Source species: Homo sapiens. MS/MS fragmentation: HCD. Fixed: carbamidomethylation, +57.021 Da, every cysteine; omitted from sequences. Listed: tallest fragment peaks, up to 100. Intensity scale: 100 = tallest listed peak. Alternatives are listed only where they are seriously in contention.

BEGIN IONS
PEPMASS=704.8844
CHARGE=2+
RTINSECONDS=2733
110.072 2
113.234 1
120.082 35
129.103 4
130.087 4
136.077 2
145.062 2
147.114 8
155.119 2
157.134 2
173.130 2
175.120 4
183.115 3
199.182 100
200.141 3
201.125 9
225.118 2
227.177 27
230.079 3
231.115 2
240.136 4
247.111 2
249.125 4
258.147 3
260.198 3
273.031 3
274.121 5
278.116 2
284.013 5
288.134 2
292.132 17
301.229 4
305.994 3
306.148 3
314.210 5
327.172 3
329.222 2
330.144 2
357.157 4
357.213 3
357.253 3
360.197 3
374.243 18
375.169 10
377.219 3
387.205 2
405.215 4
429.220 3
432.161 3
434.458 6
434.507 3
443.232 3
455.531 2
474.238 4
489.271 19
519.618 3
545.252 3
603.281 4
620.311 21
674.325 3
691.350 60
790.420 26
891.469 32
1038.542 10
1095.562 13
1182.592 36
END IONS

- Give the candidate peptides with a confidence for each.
  LLSGFTVAMDNLK
Assignment confidence: almost certain, 99%

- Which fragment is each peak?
  199.18 → a(2)
691.35 → y(6)
1182.59 → y(11)
120.08 → F immonium
891.47 → y(8)
227.18 → b(2)
790.42 → y(7)
620.31 → y(5)
489.27 → y(4)
374.24 → y(3)
292.13 → internal SGF
1095.56 → y(10)
1038.54 → y(9)
201.13 → internal LS
147.11 → y(1)
314.21 → b(3)
274.12 → internal SGF-H2O
249.13 → internal FT
405.22 → internal LSGF
130.09 → y(1)-NH3
240.14 → internal LSG-H2O
129.10 → y(1)-H2O
603.28 → y(5)-NH3
230.08 → internal DN
183.12 → internal LS-H2O
674.33 → y(6)-NH3
260.20 → y(2)
357.21 → y(3)-NH3
306.15 → internal GFT
432.16 → internal AMDN
258.15 → internal LSG
288.13 → internal GFT-H2O
231.12 → internal FT-H2O
173.13 → internal LS-CO
145.06 → internal SG

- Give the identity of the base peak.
  m/z 199.182: a(2), the first 2 residues (LL), charge 1+, minus CO.